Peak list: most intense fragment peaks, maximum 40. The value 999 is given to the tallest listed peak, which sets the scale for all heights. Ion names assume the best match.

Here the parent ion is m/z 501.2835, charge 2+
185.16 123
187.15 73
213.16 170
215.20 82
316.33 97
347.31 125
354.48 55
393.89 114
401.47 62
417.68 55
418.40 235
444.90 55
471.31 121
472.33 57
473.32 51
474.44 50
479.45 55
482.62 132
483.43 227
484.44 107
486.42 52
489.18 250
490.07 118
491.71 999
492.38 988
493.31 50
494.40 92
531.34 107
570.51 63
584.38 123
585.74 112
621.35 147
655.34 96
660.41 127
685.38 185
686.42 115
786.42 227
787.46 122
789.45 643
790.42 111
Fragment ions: y3 +TAR 347.31 | y4 +A 418.40 | y5 +I 531.34 | y6 +E 660.41 | y7 +E 789.45 | y8^2 +V 444.90 | b2 +IV 213.16 | b4 +EE 471.31 | b5 +I 584.38 | b6 +A 655.34 | a2 185.16 | parent-H2O^2 492.38 | y7 iso1 790.42
Potential peptides:
1. IVEEIATAR 99%
PTMs: none
Formula: C43H76N12O15
Calculated mass: 1000.5553 Da
Mass error: -2.9 ppm

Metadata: Species listed for the study: Bathymodiolus thermophilus and Bathymodiolus azoricus. The sample: material: gill tissue. Protein cleavage by trypsin. MS2 resolution: low (0.5 m/z tolerance).